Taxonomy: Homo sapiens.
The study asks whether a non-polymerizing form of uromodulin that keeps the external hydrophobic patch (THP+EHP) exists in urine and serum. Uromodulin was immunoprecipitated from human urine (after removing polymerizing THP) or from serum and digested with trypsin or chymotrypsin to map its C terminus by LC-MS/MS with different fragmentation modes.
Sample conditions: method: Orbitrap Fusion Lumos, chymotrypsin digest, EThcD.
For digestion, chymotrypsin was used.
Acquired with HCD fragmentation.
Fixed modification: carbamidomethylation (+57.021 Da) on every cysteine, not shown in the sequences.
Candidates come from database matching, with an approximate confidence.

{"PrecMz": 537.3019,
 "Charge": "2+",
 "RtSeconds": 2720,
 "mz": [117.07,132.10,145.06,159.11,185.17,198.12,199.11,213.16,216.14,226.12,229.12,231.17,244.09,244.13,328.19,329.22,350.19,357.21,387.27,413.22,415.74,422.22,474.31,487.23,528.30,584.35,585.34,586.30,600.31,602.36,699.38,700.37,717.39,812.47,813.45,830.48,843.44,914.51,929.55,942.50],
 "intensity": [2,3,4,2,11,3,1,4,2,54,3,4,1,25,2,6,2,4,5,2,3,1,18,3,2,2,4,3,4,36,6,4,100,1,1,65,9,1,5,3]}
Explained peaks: 132.10 is y1, 231.17 is y2, 387.27 is y3, 474.31 is y4, 602.36 is y5, 717.39 is y6, 830.48 is y7, 415.74 is y7^2, 929.55 is y8, 145.06 is b2, 244.13 is b3, 357.21 is b4, 843.44 is b8, 422.22 is b8^2, 942.50 is b9, 213.16 is y2-H2O, 584.35 is y5-H2O, 585.34 is y5-NH3, 699.38 is y6-H2O, 700.37 is y6-NH3, 350.19 is y6-H2O^2, 812.47 is y7-H2O, 813.45 is y7-NH3, 226.12 is b3-H2O, 413.22 is b8-H2O^2, 117.07 is a2, 216.14 is a3, 329.22 is a4, 914.51 is a9, 528.30 is prec-H2O^2, 229.12 is internal ID, 244.09 is internal DQ, 328.19 is internal VID, 487.23 is internal DQSR
Match: GSVIDQSRVL - very strong, 99%
Modified residues: none; Monoisotopic mass: 1072.5877 Da; Explained intensity: 94%; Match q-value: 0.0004; Protein: Uromodulin (UMOD, P07911); Specificity: one end was not made by the enzyme; Residues whose order the peaks leave open: G1-S2